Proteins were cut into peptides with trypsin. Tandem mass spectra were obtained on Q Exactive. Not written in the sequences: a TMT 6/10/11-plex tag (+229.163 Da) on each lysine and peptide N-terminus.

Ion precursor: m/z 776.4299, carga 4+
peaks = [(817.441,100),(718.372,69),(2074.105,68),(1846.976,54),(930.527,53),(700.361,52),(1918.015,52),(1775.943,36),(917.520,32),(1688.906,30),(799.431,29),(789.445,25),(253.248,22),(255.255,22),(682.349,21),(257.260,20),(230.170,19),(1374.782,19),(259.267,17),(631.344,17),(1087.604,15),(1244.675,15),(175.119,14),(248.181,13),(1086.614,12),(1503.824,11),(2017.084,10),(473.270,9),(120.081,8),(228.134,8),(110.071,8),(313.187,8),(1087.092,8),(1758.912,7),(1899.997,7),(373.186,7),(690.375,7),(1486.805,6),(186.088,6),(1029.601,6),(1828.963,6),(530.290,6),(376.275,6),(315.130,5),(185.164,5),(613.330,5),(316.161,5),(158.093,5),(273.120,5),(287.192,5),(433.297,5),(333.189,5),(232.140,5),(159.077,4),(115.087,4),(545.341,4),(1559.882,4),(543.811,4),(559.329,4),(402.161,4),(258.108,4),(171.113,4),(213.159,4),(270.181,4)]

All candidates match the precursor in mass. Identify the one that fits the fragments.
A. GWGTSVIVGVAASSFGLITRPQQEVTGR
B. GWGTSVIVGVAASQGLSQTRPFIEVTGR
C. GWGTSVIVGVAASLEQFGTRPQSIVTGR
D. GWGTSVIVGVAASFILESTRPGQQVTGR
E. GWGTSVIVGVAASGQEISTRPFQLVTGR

It's E: GWGTSVIVGVAASGQEISTRPFQLVTGR. Totals of matched b and y ions: 19 for A, 20 for B, 20 for C, 19 for D and 23 for E.

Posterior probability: 99%
Assigned peaks: 120.08 imm(F); 158.09 y1-17; 159.08 int GT; 171.11 int VA; 175.12 y1; 185.16 int VI-28; 186.09 int GQ; 213.16 int VI; 228.13 int GVA; 230.17 intact tag; 232.14 y2; 258.11 int QE; 270.18 int IVG; 273.12 int SGQ; 287.19 b1; 315.13 int GQE; 316.16 y3-17; 333.19 y3; 373.19 int PFQ; 402.16 int SGQE; 473.27 b2; 530.29 b3; 545.34 y5; 613.33 b4-18; 631.34 b4; 690.38 a5; 700.36 b5-18; 718.37 b5; 789.45 a6; 799.43 b6-18; 817.44 b6; 917.52 y8; 930.53 b7; 1029.60 b8; 1086.61 b9; 1087.09 y21^2+; 1244.68 y11-17; 1374.78 y12; 1486.81 y13-17; 1503.82 y13; 1688.91 y15; 1758.91 y16-17; 1775.94 y16; 1828.96 y17-18; 1846.98 y17; 1900.00 y18-18; 1918.02 y18; 2017.08 y19; 2074.11 y20